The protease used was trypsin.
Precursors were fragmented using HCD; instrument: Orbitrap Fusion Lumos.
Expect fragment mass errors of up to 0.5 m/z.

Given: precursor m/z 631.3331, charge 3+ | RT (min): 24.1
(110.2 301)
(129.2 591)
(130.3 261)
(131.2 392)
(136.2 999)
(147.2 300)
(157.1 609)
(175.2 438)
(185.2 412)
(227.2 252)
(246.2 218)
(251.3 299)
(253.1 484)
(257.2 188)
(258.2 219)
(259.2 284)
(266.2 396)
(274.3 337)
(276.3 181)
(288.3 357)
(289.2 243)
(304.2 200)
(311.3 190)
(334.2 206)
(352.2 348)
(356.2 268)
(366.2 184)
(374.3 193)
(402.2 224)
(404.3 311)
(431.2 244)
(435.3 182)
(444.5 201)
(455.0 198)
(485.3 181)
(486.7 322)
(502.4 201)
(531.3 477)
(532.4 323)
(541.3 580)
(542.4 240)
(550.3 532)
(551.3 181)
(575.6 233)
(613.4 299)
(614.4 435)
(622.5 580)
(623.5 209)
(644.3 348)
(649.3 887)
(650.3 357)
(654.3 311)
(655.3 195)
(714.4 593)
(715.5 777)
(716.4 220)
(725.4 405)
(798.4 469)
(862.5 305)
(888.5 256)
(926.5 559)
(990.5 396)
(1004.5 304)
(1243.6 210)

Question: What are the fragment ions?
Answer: 147.2 y1+, 276.3 y2+, 404.3 y3+, 541.3 y4+, 654.3 y5+, 725.4 y6+, 888.5 y7+, 1243.6 y10+, 622.5 y10++, 486.7 y12+++, 798.4 y13++, 185.2 b2+, 435.3 b4+, 550.3 b5+, 649.3 b6+, 1004.5 b9+, 129.2 y1-H2O+, 258.2 y2-H2O+, 259.2 y2-NH3+, 613.4 y10-H2O++, 157.1 a2+, 110.2 imm. H, 136.2 imm. Y, 542.4 y4+ isotope, 551.3 b5+ isotope, 650.3 b6+ isotope

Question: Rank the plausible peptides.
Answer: ALIHDVPEEYAIHKEK
Certainty: 99%

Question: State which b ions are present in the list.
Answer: b2, b4, b5, b6 and b9.

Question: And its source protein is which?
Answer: D-alanyl-D-alanine carboxypeptidase DacC (dacC, P08506), residues 193 to 208.